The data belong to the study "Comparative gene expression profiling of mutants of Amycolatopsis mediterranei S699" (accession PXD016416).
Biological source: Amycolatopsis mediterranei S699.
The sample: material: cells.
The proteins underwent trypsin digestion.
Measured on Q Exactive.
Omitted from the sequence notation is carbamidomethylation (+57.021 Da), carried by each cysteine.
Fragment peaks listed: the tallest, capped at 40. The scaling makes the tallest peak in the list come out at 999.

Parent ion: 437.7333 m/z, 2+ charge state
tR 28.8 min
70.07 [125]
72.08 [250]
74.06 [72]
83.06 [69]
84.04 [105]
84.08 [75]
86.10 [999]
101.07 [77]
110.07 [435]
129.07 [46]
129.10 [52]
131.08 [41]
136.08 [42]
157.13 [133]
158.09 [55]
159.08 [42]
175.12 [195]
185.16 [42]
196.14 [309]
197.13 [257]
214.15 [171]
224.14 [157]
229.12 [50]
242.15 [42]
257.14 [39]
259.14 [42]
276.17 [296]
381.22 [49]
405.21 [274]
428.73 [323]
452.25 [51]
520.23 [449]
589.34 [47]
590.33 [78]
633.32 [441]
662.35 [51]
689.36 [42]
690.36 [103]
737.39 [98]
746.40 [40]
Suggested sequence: QLLDETR - almost certain, 99%
PTMs: none
Chemical formula: C36H63N11O14
Calculated mass: 873.4556 Da
Error: -4.1 ppm
Matched intensity: 61%
Backbone bonds with an ion: 6 of 6
Organism: Amycolatopsis mediterranei
Precursor neutral mass: 873.452 Da
Peak annotations: 74.06 = immonium T, 84.04 = immonium E-H2O, 86.10 = immonium L/I, 101.07 = a1, 158.09 = y1-NH3, 175.12 = y1, 214.15 = a2, 224.14 = b2-H2O, 229.12 = LD internal, 242.15 = b2, 259.14 = y2-NH3, 276.17 = y2, 405.21 = y3, 428.73 = prec-H2O(2+), 452.25 = b4-H2O, 520.23 = y4, 633.32 = y5, 746.40 = y6